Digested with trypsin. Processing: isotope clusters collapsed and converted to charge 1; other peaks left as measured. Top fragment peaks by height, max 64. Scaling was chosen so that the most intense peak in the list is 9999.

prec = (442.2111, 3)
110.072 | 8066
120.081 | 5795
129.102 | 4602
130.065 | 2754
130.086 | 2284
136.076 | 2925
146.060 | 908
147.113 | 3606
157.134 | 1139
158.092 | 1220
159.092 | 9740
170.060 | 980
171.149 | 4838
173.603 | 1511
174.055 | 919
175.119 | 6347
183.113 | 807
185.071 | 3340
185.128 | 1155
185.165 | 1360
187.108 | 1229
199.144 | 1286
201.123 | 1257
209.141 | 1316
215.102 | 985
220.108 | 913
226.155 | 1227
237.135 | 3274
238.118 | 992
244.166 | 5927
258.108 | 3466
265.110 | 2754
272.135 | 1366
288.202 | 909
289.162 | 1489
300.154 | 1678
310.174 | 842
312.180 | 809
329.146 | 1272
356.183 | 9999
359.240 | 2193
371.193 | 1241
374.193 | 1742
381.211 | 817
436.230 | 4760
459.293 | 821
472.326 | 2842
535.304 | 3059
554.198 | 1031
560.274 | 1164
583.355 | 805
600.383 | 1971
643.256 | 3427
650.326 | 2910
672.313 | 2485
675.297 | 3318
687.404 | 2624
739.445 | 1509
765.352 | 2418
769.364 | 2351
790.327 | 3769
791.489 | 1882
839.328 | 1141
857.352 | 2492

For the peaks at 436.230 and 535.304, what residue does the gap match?
The gap comes to 99.074. The residue that fits is valine (V), residue mass 99.068.

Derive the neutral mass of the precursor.
The expression (m/z − 1.00728) × 3 evaluates to 1323.611 Da.

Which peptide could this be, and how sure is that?
HVHWDDVFNR
Probability correct: 99%

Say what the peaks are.
110.072 (imm(H)); 120.081 (imm(F)); 158.092 (y1-NH3); 159.092 (imm(W)); 175.119 (y1); 187.108 (internal DV-CO); 209.141 (a2); 215.102 (internal DV); 237.135 (b2); 272.135 (y2-NH3); 289.162 (y2); 329.146 (b5-H2O 2+); 356.183 (b3-H2O); 374.193 (b3); 436.230 (y3); 535.304 (y4); 554.198 (internal HWDD); 560.274 (b4); 650.326 (y5); 675.297 (b5); 765.352 (y6); 790.327 (b6)